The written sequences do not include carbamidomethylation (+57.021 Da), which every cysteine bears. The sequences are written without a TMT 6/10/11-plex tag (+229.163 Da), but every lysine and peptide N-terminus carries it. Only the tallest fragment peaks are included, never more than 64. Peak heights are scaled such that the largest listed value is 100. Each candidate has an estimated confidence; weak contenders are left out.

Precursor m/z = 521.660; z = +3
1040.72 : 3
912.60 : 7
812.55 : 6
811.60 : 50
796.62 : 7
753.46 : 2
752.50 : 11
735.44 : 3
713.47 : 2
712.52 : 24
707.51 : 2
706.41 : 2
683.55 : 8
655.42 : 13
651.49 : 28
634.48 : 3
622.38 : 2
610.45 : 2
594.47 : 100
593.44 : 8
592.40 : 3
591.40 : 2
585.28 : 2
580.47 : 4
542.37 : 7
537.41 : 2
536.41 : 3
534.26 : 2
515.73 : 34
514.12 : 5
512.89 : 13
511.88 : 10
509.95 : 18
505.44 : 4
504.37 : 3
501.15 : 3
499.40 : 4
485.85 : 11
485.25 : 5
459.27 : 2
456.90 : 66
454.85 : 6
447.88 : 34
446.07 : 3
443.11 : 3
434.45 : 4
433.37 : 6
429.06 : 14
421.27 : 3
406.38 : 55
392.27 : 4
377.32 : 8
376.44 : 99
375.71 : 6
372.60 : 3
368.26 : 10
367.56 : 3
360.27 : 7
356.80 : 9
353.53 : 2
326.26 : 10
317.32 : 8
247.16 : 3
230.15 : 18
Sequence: NVVLGVTQFK, 99%
Mods: only the fixed ones; Elemental formula: C67[13C]8H125N15[15N]2O18; Share of listed intensity explained: 73%; Bonds covered: 8 of 9; Source protein: C-myc promoter-binding protein (DENND4A, Q7Z401); Organism: Homo sapiens; Observed mass: 1561.958 Da; Order not fixed by the main ion series: none
Annotated peaks: 326.26 [y3++], 356.80 [b5++], 376.44 [y1], 377.32 [y1 isotope], 406.38 [b6++], 447.88 [b7-H2O++], 454.85 [y6++], 456.90 [b7++], 505.44 [y2-H2O], 515.73 [precursor-H2O+++], 542.37 [b3], 594.47 [b9++], 610.45 [y9++], 634.48 [y3-NH3], 651.49 [y3], 655.42 [b4], 712.52 [b5], 713.47 [b5 isotope], 735.44 [y4-NH3], 752.50 [y4], 753.46 [y4 isotope], 811.60 [b6], 812.55 [b6 isotope], 912.60 [b7], 1040.72 [b8]

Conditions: The analysed material came from Homo sapiens. Experimental condition: run type: fraction series; strain: Jurkat; material: cells; health: T-cell acute lymphoblastic leukemia cell line; time: 4 hours; tmt channels: vehicle (DMSO) x3, ALV1 1 µM, ALV2 1 µM; fraction: 11. The protease here was trypsin. Note that the data were acquired on Orbitrap Fusion Lumos with CID fragmentation. Fragment tolerance: 0.5 m/z.